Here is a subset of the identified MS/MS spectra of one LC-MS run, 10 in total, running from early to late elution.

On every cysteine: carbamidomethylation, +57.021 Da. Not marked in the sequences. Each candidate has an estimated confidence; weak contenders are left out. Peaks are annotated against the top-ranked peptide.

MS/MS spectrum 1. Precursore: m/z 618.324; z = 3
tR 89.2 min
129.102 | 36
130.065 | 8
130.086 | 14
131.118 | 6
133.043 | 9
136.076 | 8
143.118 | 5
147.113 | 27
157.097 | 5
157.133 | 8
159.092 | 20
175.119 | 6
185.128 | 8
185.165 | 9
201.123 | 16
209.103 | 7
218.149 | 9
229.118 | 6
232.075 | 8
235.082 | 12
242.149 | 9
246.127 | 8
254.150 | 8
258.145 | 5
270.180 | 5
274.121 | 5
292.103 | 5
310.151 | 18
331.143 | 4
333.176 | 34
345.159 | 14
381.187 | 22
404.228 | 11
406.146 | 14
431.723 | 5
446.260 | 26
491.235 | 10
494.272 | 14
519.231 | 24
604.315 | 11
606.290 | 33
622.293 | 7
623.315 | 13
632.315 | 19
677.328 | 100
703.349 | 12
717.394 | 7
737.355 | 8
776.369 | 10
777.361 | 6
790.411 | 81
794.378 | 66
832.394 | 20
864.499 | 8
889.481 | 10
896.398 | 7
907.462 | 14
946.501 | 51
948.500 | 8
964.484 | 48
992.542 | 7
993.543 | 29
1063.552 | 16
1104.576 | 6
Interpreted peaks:
147.113 → y1+
333.176 → y3+
446.260 → y4+
606.290 → y5+
677.328 → y6+
790.411 → y7+
889.481 → y8+
946.501 → y9+
310.151 → b3+
381.187 → b4+
494.272 → b5+
623.315 → b6+
737.355 → b7+
794.378 → b8+
907.462 → b9+
964.484 → b10+
1063.552 → b11+
129.102 → y1-H2O+
130.086 → y1-NH3+
258.145 → y2-H2O+
776.369 → b8-H2O+
157.097 → internal-GV
157.133 → internal-AL-CO
185.128 → internal-AL
209.103 → internal-AH
232.075 → internal-AC
246.127 → internal-CI-CO
270.180 → internal-LGV
274.121 → internal-CI
331.143 → internal-CIG
345.159 → internal-IAC
133.043 → imm. C(cam)
First choice: TAHALENGLGVIACIGEK
ID confidence: 99%

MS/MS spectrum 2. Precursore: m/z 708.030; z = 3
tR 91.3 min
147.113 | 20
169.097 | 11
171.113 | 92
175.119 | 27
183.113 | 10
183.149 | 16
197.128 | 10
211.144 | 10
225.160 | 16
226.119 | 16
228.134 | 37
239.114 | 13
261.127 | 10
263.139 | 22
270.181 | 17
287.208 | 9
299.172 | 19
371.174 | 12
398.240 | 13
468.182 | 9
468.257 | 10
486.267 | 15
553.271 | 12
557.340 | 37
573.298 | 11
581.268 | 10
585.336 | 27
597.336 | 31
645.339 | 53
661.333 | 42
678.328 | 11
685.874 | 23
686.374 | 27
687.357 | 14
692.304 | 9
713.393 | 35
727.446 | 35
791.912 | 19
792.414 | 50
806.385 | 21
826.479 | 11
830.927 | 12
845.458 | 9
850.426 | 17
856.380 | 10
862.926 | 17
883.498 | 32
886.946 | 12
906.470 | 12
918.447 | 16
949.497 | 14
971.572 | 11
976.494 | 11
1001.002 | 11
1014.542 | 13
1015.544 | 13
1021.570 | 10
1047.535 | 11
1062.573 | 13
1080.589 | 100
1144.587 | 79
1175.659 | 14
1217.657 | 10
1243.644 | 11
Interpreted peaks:
175.119 → y1+
661.333 → y5+
845.458 → y7+
976.494 → y8+
1047.535 → y9+
1144.587 → y10+
806.385 → y14++
862.926 → y15++
171.113 → b2+
270.181 → b3+
398.240 → b4+
597.336 → y5-CH4SO+
1080.589 → y10-CH4SO+
830.927 → y15-CH4SO++
918.447 → y16-NH3++
299.172 → internal-AVQ
371.174 → internal-PAMA
468.182 → internal-NDTH
First choice: VAVQLNDTHPAMAIPELM[Oxidation]R
ID confidence: 90%
Competing matches: VAVQLNDTHPAM[Oxidation]AIPELMR [10%]
These differ only in where the modification sits.

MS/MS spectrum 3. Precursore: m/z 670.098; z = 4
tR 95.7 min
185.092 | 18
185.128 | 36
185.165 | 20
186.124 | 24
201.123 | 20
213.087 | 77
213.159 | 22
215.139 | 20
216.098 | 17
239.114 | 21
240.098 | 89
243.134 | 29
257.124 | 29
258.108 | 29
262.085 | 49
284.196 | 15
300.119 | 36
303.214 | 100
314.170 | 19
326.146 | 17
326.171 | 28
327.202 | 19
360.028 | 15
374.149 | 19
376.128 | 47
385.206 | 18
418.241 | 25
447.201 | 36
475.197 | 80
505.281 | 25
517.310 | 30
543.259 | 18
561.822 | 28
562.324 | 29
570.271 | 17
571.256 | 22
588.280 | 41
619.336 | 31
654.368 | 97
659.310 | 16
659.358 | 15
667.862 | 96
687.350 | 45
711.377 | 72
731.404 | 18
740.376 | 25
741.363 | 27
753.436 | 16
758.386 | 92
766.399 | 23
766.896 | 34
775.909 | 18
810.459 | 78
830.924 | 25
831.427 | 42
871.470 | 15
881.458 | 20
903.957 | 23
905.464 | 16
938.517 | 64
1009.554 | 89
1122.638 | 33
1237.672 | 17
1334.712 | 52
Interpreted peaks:
303.214 → y2+
418.241 → y3+
517.310 → y4+
654.368 → y5+
753.436 → y6+
810.459 → y7+
938.517 → y8+
1009.554 → y9+
505.281 → y9++
1122.638 → y10+
561.822 → y10++
1237.672 → y11+
619.336 → y11++
1334.712 → y12+
667.862 → y12++
711.377 → y13++
903.957 → y16++
262.085 → b2+
376.128 → b3+
475.197 → b4+
588.280 → b5+
687.350 → b6+
758.386 → b7+
871.470 → b8+
766.399 → y14-H2O++
766.896 → y14-NH3++
830.924 → y15-NH3++
570.271 → b5-H2O+
571.256 → b5-NH3+
740.376 → b7-H2O+
741.363 → b7-NH3+
447.201 → a4+
659.358 → a6+
185.092 → internal-SP
185.128 → internal-AL
185.165 → internal-VL-CO
213.087 → internal-PD
213.159 → internal-VL
215.139 → internal-LE-CO
216.098 → internal-QS
240.098 → internal-EQ-H2O
243.134 → internal-LE
257.124 → internal-QQ
258.108 → internal-EQ
284.196 → internal-LVA
300.119 → internal-SPD
314.170 → internal-ALE
326.171 → internal-PDI
327.202 → internal-NVL
374.149 → internal-CNV
562.324 → y10++ iso1
831.427 → y15-NH3++ iso1
First choice: TCNVLVALEQQSPDIAQGVHVDRK
ID confidence: 99%

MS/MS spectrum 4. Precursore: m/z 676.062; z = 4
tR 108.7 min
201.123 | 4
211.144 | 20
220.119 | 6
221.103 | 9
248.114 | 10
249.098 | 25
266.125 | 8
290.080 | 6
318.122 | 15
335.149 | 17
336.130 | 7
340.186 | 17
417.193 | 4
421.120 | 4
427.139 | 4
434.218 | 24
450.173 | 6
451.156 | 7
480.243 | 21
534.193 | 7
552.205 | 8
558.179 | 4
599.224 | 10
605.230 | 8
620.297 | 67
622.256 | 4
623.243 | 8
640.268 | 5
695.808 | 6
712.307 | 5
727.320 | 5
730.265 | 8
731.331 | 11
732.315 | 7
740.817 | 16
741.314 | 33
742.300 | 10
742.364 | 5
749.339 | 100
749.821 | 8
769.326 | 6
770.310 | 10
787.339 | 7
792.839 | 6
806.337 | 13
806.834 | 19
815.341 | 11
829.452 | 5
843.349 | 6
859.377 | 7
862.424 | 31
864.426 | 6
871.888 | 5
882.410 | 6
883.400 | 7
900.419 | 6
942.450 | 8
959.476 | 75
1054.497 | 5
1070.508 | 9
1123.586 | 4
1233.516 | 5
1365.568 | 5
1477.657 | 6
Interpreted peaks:
335.149 → y2+
434.218 → y3+
620.297 → y4+
749.339 → y5+
862.424 → y6+
959.476 → y7+
480.243 → y7++
266.125 → b2+
640.268 → b6+
787.339 → b7+
900.419 → b8+
749.821 → b13++
815.341 → b14++
871.888 → b15++
318.122 → y2-NH3+
417.193 → y3-NH3+
731.331 → y5-H2O+
732.315 → y5-NH3+
942.450 → y7-NH3+
248.114 → b2-H2O+
249.098 → b2-NH3+
336.130 → b3-NH3+
450.173 → b4-H2O+
451.156 → b4-NH3+
552.205 → b5-NH3+
622.256 → b6-H2O+
623.243 → b6-NH3+
769.326 → b7-H2O+
770.310 → b7-NH3+
882.410 → b8-H2O+
883.400 → b8-NH3+
1054.497 → b10-H2O+
740.817 → b13-H2O++
741.314 → b13-NH3++
806.337 → b14-H2O++
806.834 → b14-NH3++
211.144 → internal-IP
290.080 → internal-CE
340.186 → internal-PIE
421.120 → internal-CEM
427.139 → internal-HCE
558.179 → internal-HCEM
First choice: QHSDTAFIATHCEMIPIEWVCR
ID confidence: 99%

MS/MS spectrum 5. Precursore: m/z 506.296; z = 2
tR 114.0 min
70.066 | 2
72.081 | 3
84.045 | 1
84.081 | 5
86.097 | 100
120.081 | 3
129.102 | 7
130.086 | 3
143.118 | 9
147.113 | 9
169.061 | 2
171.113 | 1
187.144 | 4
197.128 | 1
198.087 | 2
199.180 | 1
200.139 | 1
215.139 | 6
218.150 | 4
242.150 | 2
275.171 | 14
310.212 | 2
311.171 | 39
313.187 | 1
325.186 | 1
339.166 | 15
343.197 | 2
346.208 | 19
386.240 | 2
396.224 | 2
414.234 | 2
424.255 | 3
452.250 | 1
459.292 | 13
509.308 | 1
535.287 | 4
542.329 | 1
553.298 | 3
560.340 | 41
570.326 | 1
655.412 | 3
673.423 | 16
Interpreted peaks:
147.113 → y1+
218.150 → y2+
275.171 → y3+
346.208 → y4+
459.292 → y5+
560.340 → y6+
673.423 → y7+
169.061 → b2+
339.166 → b4+
452.250 → b5+
553.298 → b6+
129.102 → y1-H2O+
130.086 → y1-NH3+
200.139 → y2-H2O+
542.329 → y6-H2O+
655.412 → y7-H2O+
535.287 → b6-H2O+
84.045 → a1+
198.087 → a3+
311.171 → a4+
424.255 → a5+
143.118 → internal-GL-CO
171.113 → internal-GL
187.144 → internal-LT-CO
197.128 → internal-LT-H2O
215.139 → internal-LT
242.150 → internal-LAG
313.187 → internal-LAGA
343.197 → internal-TLAG
84.081 → imm. K-NH3
86.097 → imm. L/I
First choice: [Gln->pyro-Glu]-QGGLLTLAGAK
ID confidence: 99%

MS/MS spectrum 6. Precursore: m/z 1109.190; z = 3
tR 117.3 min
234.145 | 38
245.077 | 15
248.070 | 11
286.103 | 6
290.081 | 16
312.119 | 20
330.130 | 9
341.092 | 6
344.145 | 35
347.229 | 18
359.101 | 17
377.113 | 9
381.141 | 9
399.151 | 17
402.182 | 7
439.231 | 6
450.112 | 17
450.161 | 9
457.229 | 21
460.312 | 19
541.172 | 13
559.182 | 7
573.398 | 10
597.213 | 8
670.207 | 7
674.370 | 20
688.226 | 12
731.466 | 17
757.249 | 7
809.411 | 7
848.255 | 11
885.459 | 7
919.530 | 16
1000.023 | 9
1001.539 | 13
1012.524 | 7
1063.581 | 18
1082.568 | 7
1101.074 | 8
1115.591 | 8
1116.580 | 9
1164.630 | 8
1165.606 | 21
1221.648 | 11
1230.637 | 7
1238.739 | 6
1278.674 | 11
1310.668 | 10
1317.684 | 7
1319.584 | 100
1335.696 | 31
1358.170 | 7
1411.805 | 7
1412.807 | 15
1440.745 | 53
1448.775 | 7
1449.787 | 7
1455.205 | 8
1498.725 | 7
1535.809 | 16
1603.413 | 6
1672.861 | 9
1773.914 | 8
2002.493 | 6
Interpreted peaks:
234.145 → y2+
347.229 → y3+
460.312 → y4+
573.398 → y5+
731.466 → y7+
919.530 → y9+
1063.581 → y11+
1164.630 → y12+
1221.648 → y13+
1278.674 → y14+
1335.696 → y15+
1448.775 → y16+
1535.809 → y17+
1672.861 → y18+
1773.914 → y19+
1230.637 → y25++
1310.668 → y26++
1455.205 → y28++
1498.725 → y29++
330.130 → b3+
1317.684 → y15-H2O+
1101.074 → y23-H2O++
312.119 → b3-H2O+
399.151 → b4-H2O+
559.182 → b5-H2O+
688.226 → b6-H2O+
848.255 → b7-H2O+
248.070 → internal-SC
290.081 → internal-CE
359.101 → internal-ESC-H2O
377.113 → internal-ESC
402.182 → internal-CLQ
439.231 → internal-LTHS
450.112 → internal-CEC
1449.787 → y16+ iso1
First choice: EAESCECLQGFQLTHSLGGGTGSGMGTLLISK
ID confidence: 99%

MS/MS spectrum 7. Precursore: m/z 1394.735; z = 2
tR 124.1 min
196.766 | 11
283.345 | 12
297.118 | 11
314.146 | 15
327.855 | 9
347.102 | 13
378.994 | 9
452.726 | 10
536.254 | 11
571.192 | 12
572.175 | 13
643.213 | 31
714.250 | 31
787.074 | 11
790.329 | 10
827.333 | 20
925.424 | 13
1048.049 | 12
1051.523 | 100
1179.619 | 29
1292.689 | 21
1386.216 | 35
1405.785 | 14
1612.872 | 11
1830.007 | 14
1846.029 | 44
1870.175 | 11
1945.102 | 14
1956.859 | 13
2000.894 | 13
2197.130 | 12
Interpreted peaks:
1051.523 → y9+
1179.619 → y10+
1405.785 → y12+
1846.029 → y17+
1945.102 → y18+
314.146 → b3+
536.254 → y4-NH3+
297.118 → b3-NH3+
571.192 → b5-H2O+
572.175 → b5-NH3+
643.213 → b6-NH3+
714.250 → b7-NH3+
827.333 → b8-NH3+
925.424 → b9-H2O+
1386.216 → precursor-NH3++
347.102 → internal-CDA
First choice: QGQCDAALVGGVNLLLKPNTSVQFMK
ID confidence: 90%

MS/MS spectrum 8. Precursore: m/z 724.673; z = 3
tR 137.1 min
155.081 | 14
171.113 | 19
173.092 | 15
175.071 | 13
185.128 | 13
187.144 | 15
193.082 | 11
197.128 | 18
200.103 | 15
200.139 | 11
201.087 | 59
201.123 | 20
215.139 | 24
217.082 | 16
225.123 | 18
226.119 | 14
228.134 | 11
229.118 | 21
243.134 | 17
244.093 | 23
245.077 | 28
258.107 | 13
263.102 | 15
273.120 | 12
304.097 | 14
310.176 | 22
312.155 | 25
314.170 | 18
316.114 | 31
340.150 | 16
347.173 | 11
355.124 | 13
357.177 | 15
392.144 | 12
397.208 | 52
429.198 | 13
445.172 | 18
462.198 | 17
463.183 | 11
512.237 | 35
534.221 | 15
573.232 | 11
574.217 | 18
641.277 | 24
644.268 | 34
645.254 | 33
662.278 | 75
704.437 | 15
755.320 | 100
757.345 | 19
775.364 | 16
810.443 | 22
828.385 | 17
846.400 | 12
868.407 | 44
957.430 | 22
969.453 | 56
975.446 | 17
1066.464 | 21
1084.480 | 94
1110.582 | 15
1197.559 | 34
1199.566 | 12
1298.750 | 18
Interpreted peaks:
310.176 → y2+
397.208 → y3+
512.237 → y4+
641.277 → y5+
755.320 → y6+
868.407 → y7+
969.453 → y8+
1084.480 → y9+
1197.559 → y10+
200.103 → b2+
347.173 → b3+
462.198 → b4+
662.278 → b6+
775.364 → b7+
846.400 → b8+
975.446 → b9+
1066.464 → y9-H2O+
445.172 → b4-NH3+
573.232 → b5-H2O+
574.217 → b5-NH3+
644.268 → b6-H2O+
645.254 → b6-NH3+
757.345 → b7-H2O+
828.385 → b8-H2O+
957.430 → b9-H2O+
173.092 → internal-EA-CO
185.128 → internal-AI
187.144 → internal-TL-CO
197.128 → internal-TL-H2O
200.139 → internal-LN-CO
201.087 → internal-EA
201.123 → internal-LD-CO
215.139 → internal-TL
217.082 → internal-DT
225.123 → internal-EL-H2O
228.134 → internal-LN
229.118 → internal-LD
243.134 → internal-EL
244.093 → internal-NE
245.077 → internal-DE
263.102 → internal-FD
314.170 → internal-EAI
316.114 → internal-DEA
357.177 → internal-LNE
392.144 → internal-FDE
429.198 → internal-DEAI
463.183 → internal-AFDE
First choice: QAFDEAIAELDTLNEDSYK
ID confidence: 99%

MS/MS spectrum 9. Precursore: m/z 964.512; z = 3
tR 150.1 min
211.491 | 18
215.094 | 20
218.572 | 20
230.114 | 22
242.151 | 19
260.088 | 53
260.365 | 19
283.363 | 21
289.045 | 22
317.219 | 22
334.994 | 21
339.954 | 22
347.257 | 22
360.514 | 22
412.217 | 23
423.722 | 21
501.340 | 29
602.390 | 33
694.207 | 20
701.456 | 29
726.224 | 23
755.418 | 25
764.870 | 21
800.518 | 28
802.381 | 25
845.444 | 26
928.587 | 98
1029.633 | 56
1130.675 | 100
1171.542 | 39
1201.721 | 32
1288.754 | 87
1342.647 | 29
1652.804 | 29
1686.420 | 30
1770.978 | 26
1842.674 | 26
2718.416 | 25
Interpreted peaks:
317.219 → y3+
501.340 → y5+
602.390 → y6+
701.456 → y7+
800.518 → y8+
928.587 → y10+
1029.633 → y11+
1130.675 → y12+
1201.721 → y13+
1288.754 → y14+
260.088 → b3+
1171.542 → b12+
230.114 → internal-TGA
242.151 → internal-QL
First choice: SGDAPMTVNQLGVAYVSATTGAVVTALGLK
ID confidence: 90%

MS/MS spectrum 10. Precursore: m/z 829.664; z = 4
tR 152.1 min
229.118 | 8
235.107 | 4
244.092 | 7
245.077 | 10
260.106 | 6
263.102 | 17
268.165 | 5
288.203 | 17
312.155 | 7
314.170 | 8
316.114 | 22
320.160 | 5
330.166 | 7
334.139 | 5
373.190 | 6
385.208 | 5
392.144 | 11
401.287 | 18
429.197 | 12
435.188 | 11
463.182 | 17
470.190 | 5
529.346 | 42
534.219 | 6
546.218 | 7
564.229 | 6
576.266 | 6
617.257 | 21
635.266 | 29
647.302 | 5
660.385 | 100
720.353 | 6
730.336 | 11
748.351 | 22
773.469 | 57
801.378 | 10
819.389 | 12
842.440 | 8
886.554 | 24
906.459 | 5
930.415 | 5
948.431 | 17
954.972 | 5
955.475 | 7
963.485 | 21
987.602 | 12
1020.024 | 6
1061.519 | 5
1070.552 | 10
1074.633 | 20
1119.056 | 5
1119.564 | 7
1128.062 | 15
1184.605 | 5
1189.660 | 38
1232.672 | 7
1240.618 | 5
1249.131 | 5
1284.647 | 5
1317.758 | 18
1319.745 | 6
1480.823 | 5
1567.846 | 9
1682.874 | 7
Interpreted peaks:
288.203 → y2+
401.287 → y3+
529.346 → y4+
660.385 → y5+
773.469 → y6+
886.554 → y7+
987.602 → y8+
1074.633 → y9+
1189.660 → y10+
1317.758 → y11+
1480.823 → y12+
1567.846 → y13+
463.182 → b4+
320.160 → a3+
435.188 → a4+
229.118 → internal-LD
235.107 → internal-FD-CO
260.106 → internal-MQ
263.102 → internal-FD
312.155 → internal-LDT-H2O
314.170 → internal-IAE
330.166 → internal-LDT
334.139 → internal-AFD
373.190 → internal-IMQ
385.208 → internal-AIAE
429.197 → internal-AELD
First choice: EAFDNAIAELDTLSEESYKDSTLIMQLLR
ID confidence: 90%

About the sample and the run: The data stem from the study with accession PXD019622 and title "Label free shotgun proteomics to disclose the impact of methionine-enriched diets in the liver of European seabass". This sample is of Dicentrarchus labrax origin. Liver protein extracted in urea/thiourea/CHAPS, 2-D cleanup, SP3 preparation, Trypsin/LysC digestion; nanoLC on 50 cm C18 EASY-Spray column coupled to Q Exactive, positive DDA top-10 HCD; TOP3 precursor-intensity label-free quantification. Sample conditions: material: liver; time: 85 days of feeding. The protein sample was treated with trypsin for digestion. Run on Q Exactive.